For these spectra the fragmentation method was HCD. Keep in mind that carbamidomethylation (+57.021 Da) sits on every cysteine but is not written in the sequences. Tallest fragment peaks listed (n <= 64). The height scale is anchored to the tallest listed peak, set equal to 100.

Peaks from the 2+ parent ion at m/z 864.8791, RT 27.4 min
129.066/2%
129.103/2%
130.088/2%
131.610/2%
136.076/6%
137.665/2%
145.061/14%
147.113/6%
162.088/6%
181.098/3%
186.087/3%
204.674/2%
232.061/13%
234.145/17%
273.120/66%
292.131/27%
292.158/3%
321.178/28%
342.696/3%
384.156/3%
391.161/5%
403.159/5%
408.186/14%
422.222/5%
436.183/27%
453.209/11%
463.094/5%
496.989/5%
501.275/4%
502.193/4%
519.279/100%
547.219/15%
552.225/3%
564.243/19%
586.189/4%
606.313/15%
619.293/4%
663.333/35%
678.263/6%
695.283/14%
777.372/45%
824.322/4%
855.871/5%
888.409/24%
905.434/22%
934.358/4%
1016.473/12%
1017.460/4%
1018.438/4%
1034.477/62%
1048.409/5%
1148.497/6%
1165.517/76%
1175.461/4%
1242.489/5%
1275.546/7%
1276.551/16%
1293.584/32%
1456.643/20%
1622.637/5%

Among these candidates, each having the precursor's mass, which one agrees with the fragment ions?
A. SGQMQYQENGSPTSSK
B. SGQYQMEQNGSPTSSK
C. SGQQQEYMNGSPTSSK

Best fit: B
Matched b and y ions per candidate: 13 for A, 19 for B and 11 for C.

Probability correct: 99%
Matched peaks:
- y_1-18, 129.103
- y_1-17, 130.088
- immonium Y, 136.076
- b_2, 145.061
- y_1, 147.113
- GQ internal, 186.087
- y_2, 234.145
- b_3, 273.120
- QY internal, 292.131
- y_3, 321.178
- a_4, 408.186
- y_4, 422.222
- b_4, 436.183
- y_5, 519.279
- b_5-17, 547.219
- b_5, 564.243
- y_6, 606.313
- y_7, 663.333
- b_6-17, 678.263
- b_6, 695.283
- y_8, 777.372
- b_7, 824.322
- precursor-18(2+), 855.871
- y_9-17, 888.409
- y_9, 905.434
- y_10-18, 1016.473
- y_10-17, 1017.460
- y_10, 1034.477
- b_9-18, 1048.409
- y_11-17, 1148.497
- y_11, 1165.517
- y_12-17, 1276.551
- y_12, 1293.584
- y_13, 1456.643